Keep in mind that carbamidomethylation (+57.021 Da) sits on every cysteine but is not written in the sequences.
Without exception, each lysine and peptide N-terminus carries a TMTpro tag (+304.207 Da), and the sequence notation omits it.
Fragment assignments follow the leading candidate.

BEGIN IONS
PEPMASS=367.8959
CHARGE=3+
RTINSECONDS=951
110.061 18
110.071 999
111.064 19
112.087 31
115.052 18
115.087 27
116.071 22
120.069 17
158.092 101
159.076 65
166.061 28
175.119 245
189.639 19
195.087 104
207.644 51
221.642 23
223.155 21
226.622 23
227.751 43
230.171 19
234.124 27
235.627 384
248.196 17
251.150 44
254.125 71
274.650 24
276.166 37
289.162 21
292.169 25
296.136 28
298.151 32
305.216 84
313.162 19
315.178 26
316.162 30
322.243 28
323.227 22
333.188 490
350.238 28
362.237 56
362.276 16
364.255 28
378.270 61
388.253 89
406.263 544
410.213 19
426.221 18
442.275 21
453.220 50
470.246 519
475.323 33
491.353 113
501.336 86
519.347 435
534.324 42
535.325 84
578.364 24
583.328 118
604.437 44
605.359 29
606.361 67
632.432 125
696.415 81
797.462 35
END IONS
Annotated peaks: y1 (175.119); y2 (276.166); y3 (333.188); y4 (470.246); y4^2+ (235.627); y5 (583.328); y5^2+ (292.169); y6 (696.415); b1 (406.263); b2 (519.347); b3 (632.432); y1-NH3 (158.092); y3-H2O (315.178); y3-NH3 (316.162); y4-NH3 (453.220); y4-H2O^2+ (226.622); b2-H2O (501.336); a1 (378.270); a2 (491.353); a3 (604.437); internal-GT (159.076); internal-HG (195.087); internal-LH-CO (223.155); internal-LH (251.150); internal-HGT (296.136); H immonium (110.071); R-NH3 immonium (112.087); intact tag (305.216)
Candidate peptides:
#1 TLLHGTR (prob. 99%)
Mods: only the fixed ones
Molecular formula: C42[13C]7H85N13[15N]2O13
Calculated monoisotopic mass: 1100.6627 Da
Matched intensity: 81%
Backbone bonds with an ion: 6 of 6
Source protein: E3 ubiquitin-protein ligase BRE1A (RNF20, Q5VTR2)
Protein positions: 407-413
Protein's organism: Homo sapiens

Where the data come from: Sample organism: Homo sapiens. Experimental condition: material: cells. Enzymatic digestion was performed using trypsin. Fragmentation | HCD.